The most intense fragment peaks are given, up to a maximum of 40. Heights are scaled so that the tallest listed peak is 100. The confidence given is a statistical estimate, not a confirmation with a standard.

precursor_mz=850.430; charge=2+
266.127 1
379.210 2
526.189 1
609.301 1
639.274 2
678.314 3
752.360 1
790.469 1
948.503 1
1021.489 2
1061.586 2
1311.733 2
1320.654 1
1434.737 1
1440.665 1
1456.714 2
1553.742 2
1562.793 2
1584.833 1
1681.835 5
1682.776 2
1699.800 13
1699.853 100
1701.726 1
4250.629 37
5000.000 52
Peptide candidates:
1) DGSEHIISGSIDDKVK: 0.90
Modifications: none
Molecular formula: C71H118N20O28
Calculated monoisotopic mass: 1698.8424 Da
Backbone bonds with an ion: 6 of 15
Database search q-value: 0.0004
Order not shown by the fragments: G2-E4, S8-V15
Annotation: 1699.853 precursor, 639.274 b(6), 1553.742 b(15), 1061.586 y(10), 1311.733 y(12), 752.360 b(7), 526.189 b(5), 948.503 y(9), 1584.833 y(15)

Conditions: The sample was prepared from Adineta vaga. Experimental condition: material: whole animal soluble protein extract. Enzymatic digestion was performed using trypsin. Instrument of acquisition: timsTOF Pro.